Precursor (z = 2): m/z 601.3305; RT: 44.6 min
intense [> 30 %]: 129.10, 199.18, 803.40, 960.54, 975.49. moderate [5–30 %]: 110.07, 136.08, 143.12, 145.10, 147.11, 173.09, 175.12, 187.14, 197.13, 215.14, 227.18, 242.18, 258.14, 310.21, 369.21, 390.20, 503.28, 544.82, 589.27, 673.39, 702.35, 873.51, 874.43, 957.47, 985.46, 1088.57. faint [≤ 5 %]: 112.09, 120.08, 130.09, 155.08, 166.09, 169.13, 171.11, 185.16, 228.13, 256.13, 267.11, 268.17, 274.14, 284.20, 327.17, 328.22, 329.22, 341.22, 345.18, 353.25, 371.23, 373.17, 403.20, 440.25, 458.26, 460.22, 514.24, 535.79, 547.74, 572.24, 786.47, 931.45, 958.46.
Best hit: ILTATIE(+57.02)NNR [medium, 75%]
Precursor neutral mass: 1200.646 Da
Fragment annotation: Imm-R-17 112.09, internal TA-28 145.10, internal TA-18 155.08, internal TA 173.09, y1 175.12, internal LT-28 187.14, internal LT-18 197.13, a2 199.18, internal LT 215.14, b2 227.18, internal TAT-18 256.13, internal TAT 274.14, b3-18 310.21, b3 328.22, y3 403.20, y4-17 572.24, y4 589.27, y5 702.35, y6 803.40, y7 874.43, y8-18 957.47, y8-17 958.46, y8 975.49, y9 1088.57

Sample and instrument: Species listed for the study: Mycobacterium tuberculosis and Homo sapiens. Experimental condition: extract: FASP tryptic digest. Digestion enzyme: trypsin. Fragment spectra were generated by HCD and measured on Q Exactive.